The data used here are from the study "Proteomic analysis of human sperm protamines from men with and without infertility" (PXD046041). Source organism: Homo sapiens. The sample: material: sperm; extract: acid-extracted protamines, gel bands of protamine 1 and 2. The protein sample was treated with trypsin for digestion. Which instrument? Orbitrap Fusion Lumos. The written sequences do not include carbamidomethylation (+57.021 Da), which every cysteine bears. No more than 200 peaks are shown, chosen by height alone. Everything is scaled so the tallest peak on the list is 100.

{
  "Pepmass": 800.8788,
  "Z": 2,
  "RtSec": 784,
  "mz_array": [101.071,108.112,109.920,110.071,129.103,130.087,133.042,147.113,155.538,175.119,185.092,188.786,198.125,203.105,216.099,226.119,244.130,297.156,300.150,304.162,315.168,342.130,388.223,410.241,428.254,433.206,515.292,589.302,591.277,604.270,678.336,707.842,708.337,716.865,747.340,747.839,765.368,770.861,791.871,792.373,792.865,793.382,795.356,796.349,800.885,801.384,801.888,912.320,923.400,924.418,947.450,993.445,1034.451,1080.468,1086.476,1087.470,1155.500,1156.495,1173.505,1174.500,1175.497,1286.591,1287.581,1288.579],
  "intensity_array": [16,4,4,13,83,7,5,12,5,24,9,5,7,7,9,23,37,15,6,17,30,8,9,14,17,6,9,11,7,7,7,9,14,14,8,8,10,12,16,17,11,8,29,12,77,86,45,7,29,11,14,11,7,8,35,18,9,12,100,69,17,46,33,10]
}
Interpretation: AN(+0.98)KISYQSSSTEER (prob. 99%)
PTMs: deamidation on N2
Calculated monoisotopic mass: 1599.7376 Da
Precursor error: +3.4 ppm
Cleavages seen: 10 of 13
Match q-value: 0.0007
From protein: Semenogelin-1 (SEMG1, P04279)
Taxon: Homo sapiens
Precursor neutral mass: 1599.743 Da
Matched peaks: 175.119: y1, 304.162: y2, 433.206: y3, 795.356: y7, 923.400: y8, 1086.476: y9, 1173.505: y10, 1286.591: y11, 707.842: y12^2, 765.368: y13^2, 315.168: b3, 428.254: b4, 515.292: b5, 678.336: b6, 604.270: y5-NH3, 1155.500: y10-H2O, 1156.495: y10-NH3, 297.156: b3-H2O, 410.241: b4-H2O, 791.871: prec-H2O^2, 792.373: prec-NH3^2, 800.885: prec^2, 216.099: internal QS, 244.130: internal N(+0.98)K, 101.071: imm Q, 801.384: prec^2 M+1, 801.888: prec^2 M+2, 1087.470: y9 M+1, 1174.500: y10 M+1, 1175.497: y10 M+2